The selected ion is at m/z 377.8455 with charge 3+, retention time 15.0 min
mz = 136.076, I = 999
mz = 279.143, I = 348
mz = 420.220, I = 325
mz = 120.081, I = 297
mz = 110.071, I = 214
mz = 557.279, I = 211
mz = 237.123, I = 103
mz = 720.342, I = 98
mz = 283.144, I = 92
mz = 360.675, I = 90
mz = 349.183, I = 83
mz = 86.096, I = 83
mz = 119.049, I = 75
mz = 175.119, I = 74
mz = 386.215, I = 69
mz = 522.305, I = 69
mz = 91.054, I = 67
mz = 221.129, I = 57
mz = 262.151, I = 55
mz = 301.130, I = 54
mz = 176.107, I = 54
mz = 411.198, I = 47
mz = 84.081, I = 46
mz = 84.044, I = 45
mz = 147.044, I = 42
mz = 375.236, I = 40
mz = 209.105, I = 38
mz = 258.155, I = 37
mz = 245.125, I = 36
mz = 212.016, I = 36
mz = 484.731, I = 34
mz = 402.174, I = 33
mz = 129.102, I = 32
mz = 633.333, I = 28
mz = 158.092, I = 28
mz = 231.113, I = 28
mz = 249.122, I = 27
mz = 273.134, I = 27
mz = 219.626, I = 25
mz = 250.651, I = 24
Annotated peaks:
175.119  y1 +R
262.151  y2 +S
349.183  y3 +S
420.220  y4 +A
557.279  y5 +H
279.143  y5++
720.342  y6 +Y
360.675  y6++
411.198  y7++ +T
484.731  y8++ +F
158.092  y1-NH3
245.125  y2-NH3
283.144  a2
209.105  int(HA)
221.129  int(FT-CO)
231.113  int(FT-H2O)
249.122  int(FT)
273.134  int(YH-CO)
301.130  int(YH)
402.174  int(TYH)
110.071  imm H
120.081  imm F
136.076  imm Y
Hits:
1. YFTYHASSR (firm)
Formula: C52H70N14O15
Intensity explained: 79%
Backbone bonds with an ion: 8 of 8
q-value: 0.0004
From protein: Complement C1q subcomponent subunit B (C1QB, P02746)
Position in protein: 169-177
Termini: one end was not made by the enzyme

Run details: The sample analysed here came from Homo sapiens. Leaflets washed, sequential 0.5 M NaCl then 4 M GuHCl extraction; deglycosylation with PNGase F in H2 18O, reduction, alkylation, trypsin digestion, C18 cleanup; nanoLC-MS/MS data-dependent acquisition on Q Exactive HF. Conditions of this sample: material: aortic valve leaflet; extract: 4 M guanidine hydrochloride extract (core matrisome), deglycosylated. The proteins had been digested by trypsin. The instrument was Q Exactive HF, and the fragmentation method was HCD.